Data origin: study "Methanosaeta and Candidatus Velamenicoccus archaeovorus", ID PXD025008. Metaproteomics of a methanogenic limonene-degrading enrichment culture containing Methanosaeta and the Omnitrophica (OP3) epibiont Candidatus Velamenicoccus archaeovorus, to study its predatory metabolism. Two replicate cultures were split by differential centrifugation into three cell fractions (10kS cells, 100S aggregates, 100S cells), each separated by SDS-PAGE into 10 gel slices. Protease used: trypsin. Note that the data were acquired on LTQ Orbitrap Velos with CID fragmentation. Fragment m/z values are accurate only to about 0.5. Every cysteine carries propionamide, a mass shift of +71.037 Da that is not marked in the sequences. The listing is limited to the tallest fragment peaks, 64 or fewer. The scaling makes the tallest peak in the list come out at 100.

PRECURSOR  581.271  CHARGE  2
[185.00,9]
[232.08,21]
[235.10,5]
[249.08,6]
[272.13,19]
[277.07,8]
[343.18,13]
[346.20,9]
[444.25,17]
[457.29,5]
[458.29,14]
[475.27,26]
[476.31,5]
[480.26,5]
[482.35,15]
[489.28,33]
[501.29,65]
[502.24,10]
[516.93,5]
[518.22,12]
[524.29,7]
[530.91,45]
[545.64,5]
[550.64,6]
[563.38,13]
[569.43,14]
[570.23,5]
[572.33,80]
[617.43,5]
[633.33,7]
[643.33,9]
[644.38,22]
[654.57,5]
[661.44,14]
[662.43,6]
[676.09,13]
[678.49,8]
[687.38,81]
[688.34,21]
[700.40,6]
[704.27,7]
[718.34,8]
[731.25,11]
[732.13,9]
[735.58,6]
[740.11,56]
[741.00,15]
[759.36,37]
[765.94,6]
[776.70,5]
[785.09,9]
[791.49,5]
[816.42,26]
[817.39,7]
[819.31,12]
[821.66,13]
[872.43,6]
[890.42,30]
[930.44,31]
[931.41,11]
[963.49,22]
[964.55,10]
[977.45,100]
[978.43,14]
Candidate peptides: {"AISMDWDAPR": "high"}
Mods: none
Theoretical neutral mass: 1160.5284 Da
Matched intensity: 35%
Bond coverage: 5 of 9
Precursor neutral mass: 1160.527 Da
Residues the ladder does not order: A1-I2, S3-M4, A8-R10
Assignments: y(2) or b(3) 272.13, y(3) 343.18, y(4) 458.29, y(8)-H2O^2+ 480.26, y(8)^2+ 489.28, b(5) 518.22, prec-H2O^2+ 572.33, y(5) 644.38, b(6) 704.27, y(6) 759.36, b(7) 819.31, y(7) or b(8) 890.42, y(8) 977.45, y(8) isotope 978.43